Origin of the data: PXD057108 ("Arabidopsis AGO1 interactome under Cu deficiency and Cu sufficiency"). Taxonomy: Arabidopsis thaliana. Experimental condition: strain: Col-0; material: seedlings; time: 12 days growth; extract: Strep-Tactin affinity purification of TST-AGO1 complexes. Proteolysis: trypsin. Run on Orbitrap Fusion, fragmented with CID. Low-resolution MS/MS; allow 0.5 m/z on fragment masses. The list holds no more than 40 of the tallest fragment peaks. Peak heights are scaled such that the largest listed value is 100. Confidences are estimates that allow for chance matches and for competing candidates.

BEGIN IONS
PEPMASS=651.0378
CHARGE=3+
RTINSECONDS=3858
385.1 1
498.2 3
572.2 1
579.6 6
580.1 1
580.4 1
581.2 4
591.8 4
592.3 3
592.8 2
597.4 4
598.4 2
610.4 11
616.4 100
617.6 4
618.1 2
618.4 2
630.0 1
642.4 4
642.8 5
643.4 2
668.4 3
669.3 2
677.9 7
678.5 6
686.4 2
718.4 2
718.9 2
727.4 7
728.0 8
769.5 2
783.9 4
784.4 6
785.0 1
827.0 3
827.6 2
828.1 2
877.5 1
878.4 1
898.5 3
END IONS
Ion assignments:
m/z 591.8: y10²⁺
m/z 642.4: y11²⁺ +T
m/z 677.9: y12²⁺ +A
m/z 727.4: y13²⁺ +V
m/z 783.9: y14²⁺ +L
m/z 498.2: b5
m/z 597.4: b6 +V
m/z 668.4: b7 +A
m/z 598.4: b6 M+1
Candidates, best first:
* GVDILVATPGRLNDLLER	90%
Modifications: none
Formula: C85H147N25O27
Precursor error: +0.9 ppm
Backbone bonds with an ion: 5 of 17
Observed mass: 1950.092 Da
Order not fixed by the main ion series: G1-I4, P9-R18